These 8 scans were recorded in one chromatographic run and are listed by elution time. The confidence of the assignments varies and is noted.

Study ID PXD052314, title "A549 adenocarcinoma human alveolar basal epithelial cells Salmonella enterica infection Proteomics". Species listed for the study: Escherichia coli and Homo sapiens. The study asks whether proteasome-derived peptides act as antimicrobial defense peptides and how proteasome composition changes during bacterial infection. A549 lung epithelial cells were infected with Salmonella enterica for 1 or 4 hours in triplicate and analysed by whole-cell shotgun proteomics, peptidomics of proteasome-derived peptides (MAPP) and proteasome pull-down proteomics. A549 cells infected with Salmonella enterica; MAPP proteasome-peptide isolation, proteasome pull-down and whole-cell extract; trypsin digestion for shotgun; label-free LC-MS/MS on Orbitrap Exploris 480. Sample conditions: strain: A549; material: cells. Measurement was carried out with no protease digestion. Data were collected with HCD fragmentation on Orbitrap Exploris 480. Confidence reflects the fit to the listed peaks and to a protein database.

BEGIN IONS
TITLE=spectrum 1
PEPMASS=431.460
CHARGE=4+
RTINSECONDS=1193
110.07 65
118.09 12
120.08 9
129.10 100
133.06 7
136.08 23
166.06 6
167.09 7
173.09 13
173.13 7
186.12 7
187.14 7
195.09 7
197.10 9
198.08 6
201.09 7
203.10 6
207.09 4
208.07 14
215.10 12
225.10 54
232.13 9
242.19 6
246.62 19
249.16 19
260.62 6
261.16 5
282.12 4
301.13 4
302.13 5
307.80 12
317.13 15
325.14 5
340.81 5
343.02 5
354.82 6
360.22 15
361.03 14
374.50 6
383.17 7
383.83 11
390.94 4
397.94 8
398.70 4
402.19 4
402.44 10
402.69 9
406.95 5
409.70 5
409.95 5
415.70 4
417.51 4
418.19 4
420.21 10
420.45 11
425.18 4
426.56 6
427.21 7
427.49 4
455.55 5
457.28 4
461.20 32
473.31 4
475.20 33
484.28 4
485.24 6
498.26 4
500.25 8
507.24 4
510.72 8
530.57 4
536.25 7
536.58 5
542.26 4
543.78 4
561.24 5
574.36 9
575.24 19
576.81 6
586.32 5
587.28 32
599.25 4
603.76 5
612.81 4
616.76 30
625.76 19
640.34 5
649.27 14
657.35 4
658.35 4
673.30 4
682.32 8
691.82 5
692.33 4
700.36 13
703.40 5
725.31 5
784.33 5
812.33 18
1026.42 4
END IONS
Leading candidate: SHGTHEYHAETIKNV
Certainty: 99%
Runners-up: n/a
Protein: Pyruvate kinase PKM (PKM, P14618)
Fragment matches:
118.09: y1
232.13: y2
360.22: y3
473.31: y4
574.36: y5
703.40: y6
500.25: y13^3
409.70: y14^4
225.10: b2
282.12: b3
383.17: b4
260.62: b5^2
649.27: b6
325.14: b6^2
812.33: b7
475.20: b8^2
317.13: b8^3
510.72: b9^2
340.81: b9^3
575.24: b10^2
383.83: b10^3
625.76: b11^2
417.51: b11^3
215.10: y2-NH3
207.09: b2-H2O
616.76: b11-H2O^2
673.30: b12-H2O^2
197.10: a2
167.09: int. HG-CO
173.09: int. AE-CO
195.09: int. HG
201.09: int. AE
242.19: int. IK
301.13: int. YH
302.13: int. AET
425.18: int. GTHE
457.28: int. TIKN
110.07: imm. H
136.08: imm. Y
409.95: y14^4 iso1

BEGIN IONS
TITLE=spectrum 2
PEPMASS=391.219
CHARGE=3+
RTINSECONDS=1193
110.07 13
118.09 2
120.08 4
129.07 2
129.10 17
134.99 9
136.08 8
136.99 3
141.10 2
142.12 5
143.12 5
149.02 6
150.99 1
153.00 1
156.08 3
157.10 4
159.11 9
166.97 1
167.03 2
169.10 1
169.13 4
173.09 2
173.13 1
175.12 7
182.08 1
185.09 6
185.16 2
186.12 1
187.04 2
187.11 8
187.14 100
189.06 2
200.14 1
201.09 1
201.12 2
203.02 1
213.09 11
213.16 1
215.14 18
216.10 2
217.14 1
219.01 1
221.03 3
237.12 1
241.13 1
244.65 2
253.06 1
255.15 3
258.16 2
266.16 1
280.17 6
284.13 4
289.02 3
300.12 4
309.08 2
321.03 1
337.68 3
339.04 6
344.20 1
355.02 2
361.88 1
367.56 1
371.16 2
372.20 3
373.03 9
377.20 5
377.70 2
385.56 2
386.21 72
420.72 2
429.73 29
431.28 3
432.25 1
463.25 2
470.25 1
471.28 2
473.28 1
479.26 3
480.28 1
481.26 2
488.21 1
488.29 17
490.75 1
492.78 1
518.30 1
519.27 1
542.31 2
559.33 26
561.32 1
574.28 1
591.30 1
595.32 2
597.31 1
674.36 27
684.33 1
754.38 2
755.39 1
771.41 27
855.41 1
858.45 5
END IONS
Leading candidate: TIVSPDAGGAKR
Certainty: 99%
Runners-up: n/a
Protein: Ribose-phosphate pyrophosphokinase 1 (PRPS1, P60891)
Fragment matches:
175.12: y1
488.29: y5
244.65: y5^2
559.33: y6
280.17: y6^2
674.36: y7
337.68: y7^2
771.41: y8
386.21: y8^2
858.45: y9
429.73: y9^2
479.26: y10^2
215.14: b2
542.31: y6-NH3
377.20: y8-H2O^2
377.70: y8-NH3^2
420.72: y9-H2O^2
470.25: y10-H2O^2
187.14: a2
129.07: int. AG
157.10: int. SP-CO
159.11: int. VS-CO
169.10: int. VS-H2O
185.09: int. SP
185.16: int. IV-CO
187.11: int. VS
200.14: int. AK
213.09: int. PD
213.16: int. IV
284.13: int. PDA
300.12: int. SPD
371.16: int. SPDA

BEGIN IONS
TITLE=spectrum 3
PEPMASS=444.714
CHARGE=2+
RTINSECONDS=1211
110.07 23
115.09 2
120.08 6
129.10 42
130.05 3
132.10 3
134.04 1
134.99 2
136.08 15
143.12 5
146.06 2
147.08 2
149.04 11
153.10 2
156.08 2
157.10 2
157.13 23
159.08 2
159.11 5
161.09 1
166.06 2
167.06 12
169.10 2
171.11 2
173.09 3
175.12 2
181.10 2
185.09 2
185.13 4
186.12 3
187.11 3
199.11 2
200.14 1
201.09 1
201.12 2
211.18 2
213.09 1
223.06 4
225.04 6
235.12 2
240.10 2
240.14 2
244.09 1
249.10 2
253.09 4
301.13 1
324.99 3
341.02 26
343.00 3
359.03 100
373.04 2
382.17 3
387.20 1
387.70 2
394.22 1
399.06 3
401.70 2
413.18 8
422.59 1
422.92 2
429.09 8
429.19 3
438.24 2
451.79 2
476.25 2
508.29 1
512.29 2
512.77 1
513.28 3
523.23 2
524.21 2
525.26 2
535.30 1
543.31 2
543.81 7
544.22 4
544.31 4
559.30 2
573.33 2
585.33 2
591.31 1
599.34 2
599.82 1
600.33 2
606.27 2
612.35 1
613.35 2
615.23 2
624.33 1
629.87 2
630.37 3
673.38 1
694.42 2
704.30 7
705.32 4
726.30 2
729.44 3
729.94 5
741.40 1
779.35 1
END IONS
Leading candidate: ALYQHDAA
Certainty: 55%
Runners-up: other, probability 45%
Fragment matches:
161.09: y2
413.18: y4
704.30: y6
185.13: b2
476.25: b4
523.23: y5-H2O
524.21: y5-NH3
157.13: a2
110.07: imm. H
136.08: imm. Y

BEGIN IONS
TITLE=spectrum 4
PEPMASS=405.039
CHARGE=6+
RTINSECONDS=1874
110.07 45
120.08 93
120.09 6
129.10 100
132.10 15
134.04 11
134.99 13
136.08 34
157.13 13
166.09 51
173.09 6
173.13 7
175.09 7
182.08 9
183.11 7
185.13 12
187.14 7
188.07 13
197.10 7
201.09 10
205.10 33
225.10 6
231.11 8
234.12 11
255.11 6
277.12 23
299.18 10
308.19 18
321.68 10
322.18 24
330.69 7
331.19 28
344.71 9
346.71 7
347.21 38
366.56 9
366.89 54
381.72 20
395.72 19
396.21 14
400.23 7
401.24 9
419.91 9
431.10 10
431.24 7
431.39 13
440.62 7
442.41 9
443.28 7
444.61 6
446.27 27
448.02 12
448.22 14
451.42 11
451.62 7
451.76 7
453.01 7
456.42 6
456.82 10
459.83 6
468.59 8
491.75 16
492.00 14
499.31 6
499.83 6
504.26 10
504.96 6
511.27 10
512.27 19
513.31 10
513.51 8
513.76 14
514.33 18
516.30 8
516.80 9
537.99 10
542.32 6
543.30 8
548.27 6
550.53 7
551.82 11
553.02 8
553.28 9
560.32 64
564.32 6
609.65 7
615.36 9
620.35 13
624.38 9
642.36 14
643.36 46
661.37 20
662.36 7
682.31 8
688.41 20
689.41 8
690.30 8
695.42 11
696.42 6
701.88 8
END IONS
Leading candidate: LNFSHGTHEYHAETIKNVRTA
Certainty: 98%
Runners-up: n/a
Protein: Pyruvate kinase PKM (PKM, P14618)
Fragment matches:
347.21: y3
446.27: y4
560.32: y5
688.41: y6
344.71: y6^2
516.30: y9^2
551.82: y10^2
620.35: y11^2
701.88: y12^2
511.27: y13^3
609.65: y16^3
173.09: y2-H2O
543.30: y5-NH3
110.07: imm. H
120.08: imm. F
136.08: imm. Y
516.80: y9^2 iso1

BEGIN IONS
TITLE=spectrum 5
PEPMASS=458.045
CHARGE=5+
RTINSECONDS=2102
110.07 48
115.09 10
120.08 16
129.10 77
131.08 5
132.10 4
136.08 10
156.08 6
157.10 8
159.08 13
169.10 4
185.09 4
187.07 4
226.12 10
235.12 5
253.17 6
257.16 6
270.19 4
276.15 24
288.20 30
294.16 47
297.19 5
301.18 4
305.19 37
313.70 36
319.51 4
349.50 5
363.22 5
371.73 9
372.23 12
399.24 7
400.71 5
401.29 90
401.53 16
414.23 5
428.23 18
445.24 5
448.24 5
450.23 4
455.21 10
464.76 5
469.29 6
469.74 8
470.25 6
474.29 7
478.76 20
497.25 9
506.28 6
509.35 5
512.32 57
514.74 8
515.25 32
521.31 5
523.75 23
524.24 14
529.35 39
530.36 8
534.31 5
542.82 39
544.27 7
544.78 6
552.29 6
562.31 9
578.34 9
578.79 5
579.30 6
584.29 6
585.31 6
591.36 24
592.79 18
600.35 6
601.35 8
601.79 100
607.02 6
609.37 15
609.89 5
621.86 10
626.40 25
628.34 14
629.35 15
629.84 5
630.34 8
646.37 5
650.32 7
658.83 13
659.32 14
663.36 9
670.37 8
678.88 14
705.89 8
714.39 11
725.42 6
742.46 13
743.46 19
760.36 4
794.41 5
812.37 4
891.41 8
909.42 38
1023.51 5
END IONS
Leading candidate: TGETKDQVANSAFVERLRKH
Certainty: 90%
Runners-up: n/a
Protein: Heat shock protein HSP 90-alpha (HSP90AA1, P07900)
Fragment matches:
156.08: y1
469.29: y7^2
542.82: y8^2
578.34: y9^2
621.86: y10^2
678.88: y11^2
714.39: y12^2
159.08: b2
760.36: b7
601.79: b12^2
534.31: y8-NH3^2
670.37: y11-NH3^2
705.89: y12-NH3^2
592.79: b12-H2O^2
131.08: a2
399.24: int. ERL
110.07: imm. H
120.08: imm. F
Probable co-eluting peptide: GVHPKQAHTMDPQLRL/4 at m/z 457.75, with y1 132.10, b2 157.10, y2 288.20, b3 294.16, y3 401.29, y4 529.35, y5 626.40

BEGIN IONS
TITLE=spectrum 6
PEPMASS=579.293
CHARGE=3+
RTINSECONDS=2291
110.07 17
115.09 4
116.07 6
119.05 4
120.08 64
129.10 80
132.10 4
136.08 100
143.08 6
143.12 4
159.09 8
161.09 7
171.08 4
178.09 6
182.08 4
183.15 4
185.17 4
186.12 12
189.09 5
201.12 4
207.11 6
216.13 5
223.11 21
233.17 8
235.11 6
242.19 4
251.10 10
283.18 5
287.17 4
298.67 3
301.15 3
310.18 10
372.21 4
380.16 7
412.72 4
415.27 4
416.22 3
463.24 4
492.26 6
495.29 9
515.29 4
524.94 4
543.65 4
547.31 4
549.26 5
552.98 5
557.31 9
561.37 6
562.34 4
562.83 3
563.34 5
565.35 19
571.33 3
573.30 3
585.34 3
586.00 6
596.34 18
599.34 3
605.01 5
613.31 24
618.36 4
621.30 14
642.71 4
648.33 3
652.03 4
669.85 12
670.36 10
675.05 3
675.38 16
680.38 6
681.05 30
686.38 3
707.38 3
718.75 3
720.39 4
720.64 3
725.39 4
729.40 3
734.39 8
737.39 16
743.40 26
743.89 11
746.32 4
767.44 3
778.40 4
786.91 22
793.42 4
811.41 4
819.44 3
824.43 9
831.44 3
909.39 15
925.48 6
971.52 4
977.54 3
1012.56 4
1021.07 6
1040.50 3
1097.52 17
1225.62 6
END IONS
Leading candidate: YSFIKGDTSGDYRKV
Certainty: 99%
Runners-up: n/a
Protein: Annexin A4 (ANXA4, P09525)
Fragment matches:
565.35: y4
283.18: y4^2
680.38: y5
737.39: y6
824.43: y7
412.72: y7^2
925.48: y8
463.24: y8^2
1040.50: y9
1097.52: y10
549.26: y10^2
1225.62: y11
613.31: y11^2
669.85: y12^2
743.40: y13^2
786.91: y14^2
524.94: y14^3
251.10: b2
811.41: b7
734.39: y13-H2O^2
778.40: y14-NH3^2
380.16: b3-H2O
223.11: a2
161.09: int. TS-CO
171.08: int. TS-H2O
186.12: int. KG
189.09: int. TS
207.11: int. SF-CO
235.11: int. SF
242.19: int. IK
301.15: int. KGD
120.08: imm. F
136.08: imm. Y

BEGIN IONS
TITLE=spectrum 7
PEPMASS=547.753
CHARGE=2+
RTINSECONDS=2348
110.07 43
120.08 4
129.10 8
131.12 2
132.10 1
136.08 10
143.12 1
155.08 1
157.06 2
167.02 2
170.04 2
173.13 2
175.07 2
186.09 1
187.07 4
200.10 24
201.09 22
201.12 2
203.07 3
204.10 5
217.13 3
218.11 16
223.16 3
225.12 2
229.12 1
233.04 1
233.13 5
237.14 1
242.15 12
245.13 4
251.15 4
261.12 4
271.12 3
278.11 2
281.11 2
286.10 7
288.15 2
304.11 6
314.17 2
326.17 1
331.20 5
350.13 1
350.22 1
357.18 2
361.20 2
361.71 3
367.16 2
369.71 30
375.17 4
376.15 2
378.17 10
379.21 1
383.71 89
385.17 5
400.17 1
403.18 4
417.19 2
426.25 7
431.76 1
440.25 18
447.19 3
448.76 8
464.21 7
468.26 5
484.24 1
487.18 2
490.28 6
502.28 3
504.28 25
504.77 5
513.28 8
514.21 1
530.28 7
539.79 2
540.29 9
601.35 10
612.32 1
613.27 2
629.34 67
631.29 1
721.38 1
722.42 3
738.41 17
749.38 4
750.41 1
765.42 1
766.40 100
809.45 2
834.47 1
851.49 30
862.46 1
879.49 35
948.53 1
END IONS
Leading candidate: SDTVVEPYNA
Certainty: 90%
Runners-up: n/a
Fragment matches:
204.10: y2
367.16: y3
464.21: y4
203.07: b2
304.11: b3
403.18: b4
631.29: b6
186.09: y2-H2O
187.07: y2-NH3
350.13: y3-NH3
447.19: y4-NH3
286.10: b3-H2O
385.17: b4-H2O
484.24: b5-H2O
175.07: a2
136.08: imm. Y

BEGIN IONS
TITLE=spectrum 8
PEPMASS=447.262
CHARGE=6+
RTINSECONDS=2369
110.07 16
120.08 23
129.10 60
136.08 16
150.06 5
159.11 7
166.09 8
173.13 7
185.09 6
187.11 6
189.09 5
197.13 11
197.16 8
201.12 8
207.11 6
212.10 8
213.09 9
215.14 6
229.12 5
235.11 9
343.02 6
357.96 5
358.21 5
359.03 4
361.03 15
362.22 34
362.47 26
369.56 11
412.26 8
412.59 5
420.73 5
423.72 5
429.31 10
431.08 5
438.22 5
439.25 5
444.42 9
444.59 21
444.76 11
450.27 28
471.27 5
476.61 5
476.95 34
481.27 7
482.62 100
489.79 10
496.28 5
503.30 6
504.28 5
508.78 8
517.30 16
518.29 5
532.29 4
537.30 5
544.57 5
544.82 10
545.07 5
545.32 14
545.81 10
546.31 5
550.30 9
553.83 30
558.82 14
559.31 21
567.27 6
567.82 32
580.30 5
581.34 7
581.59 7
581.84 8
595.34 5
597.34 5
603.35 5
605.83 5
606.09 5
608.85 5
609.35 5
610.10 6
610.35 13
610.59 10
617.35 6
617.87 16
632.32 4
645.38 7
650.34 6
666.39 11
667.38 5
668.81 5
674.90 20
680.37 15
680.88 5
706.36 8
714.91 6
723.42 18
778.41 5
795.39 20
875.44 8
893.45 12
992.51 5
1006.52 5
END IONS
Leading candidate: KLDFLRPYTVPNKKGTRLGRYR
Certainty: 90%
Runners-up: n/a
Protein: Proteasome subunit beta type-7 (PSMB7, Q99436)
Fragment matches:
489.79: y8^2
553.83: y9^2
369.56: y9^3
617.87: y10^2
412.26: y10^3
674.90: y11^2
450.27: y11^3
723.42: y12^2
482.62: y12^3
504.28: b4
517.30: b8^2
567.82: b9^2
481.27: y8-NH3^2
544.82: y9-H2O^2
545.32: y9-NH3^2
666.39: y11-NH3^2
714.91: y12-NH3^2
508.78: b8-NH3^2
558.82: b9-H2O^2
559.31: b9-NH3^2
608.85: b10-NH3^2
444.42: precursor-NH3^6
173.13: int. TV-CO
197.13: int. VP
201.12: int. TV
212.10: int. PN
229.12: int. LD
532.29: int. DFLR
120.08: imm. F
136.08: imm. Y
444.59: precursor-NH3^6 iso1
444.76: precursor-NH3^6 iso2
609.35: b10-NH3^2 iso1